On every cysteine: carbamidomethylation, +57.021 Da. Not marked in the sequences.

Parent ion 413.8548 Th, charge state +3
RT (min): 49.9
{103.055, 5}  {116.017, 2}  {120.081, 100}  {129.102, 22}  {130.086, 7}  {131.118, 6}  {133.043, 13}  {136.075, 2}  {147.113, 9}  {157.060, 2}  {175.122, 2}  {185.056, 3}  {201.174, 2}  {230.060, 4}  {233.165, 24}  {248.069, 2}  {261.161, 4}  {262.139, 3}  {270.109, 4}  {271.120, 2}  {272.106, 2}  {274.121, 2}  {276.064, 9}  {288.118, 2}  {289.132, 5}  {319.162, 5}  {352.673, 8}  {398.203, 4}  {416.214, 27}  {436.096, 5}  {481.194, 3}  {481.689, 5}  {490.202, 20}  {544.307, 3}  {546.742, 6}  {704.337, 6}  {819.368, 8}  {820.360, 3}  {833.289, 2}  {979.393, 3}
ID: FLCDCKPGDK (prob. 99%)
Modifications: only the fixed ones | Chemical formula: C52H82N14O17S2 | Calculated monoisotopic mass: 1238.5424 Da | Matched intensity: 89% | Bonds covered: 9 of 9 | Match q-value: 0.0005 | Protein match: Ferredoxin--NADP reductase, chloroplastic (LOC112286667, A9SX66) | Neutral mass: 1238.543 Da | Residues whose order the peaks leave open: none
Peak labels: 120.08 -> Imm-F, 129.10 -> y1-18, 130.09 -> y1-17, 133.04 -> Imm-C(cam), 147.11 -> y1, 233.17 -> a2, 248.07 -> CD-28 internal, 261.16 -> b2, 262.14 -> y2, 270.11 -> PGD internal, 274.12 -> LC internal, 276.06 -> CD internal, 289.13 -> CK internal, 319.16 -> y3, 352.67 -> y6(2+), 398.20 -> y4-18, 416.21 -> y4, 436.10 -> CDC internal, 481.19 -> b8-17(2+), 481.69 -> y8-17(2+), 490.20 -> y8(2+), 544.31 -> y5, 546.74 -> y9(2+), 704.34 -> y6, 819.37 -> y7, 979.39 -> y8

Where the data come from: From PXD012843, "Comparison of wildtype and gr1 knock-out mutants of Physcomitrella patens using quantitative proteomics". In terms of species, the sample is from Physcomitrium patens. Proteolytic enzyme: trypsin. Fragmentation: HCD; instrument: Q Exactive.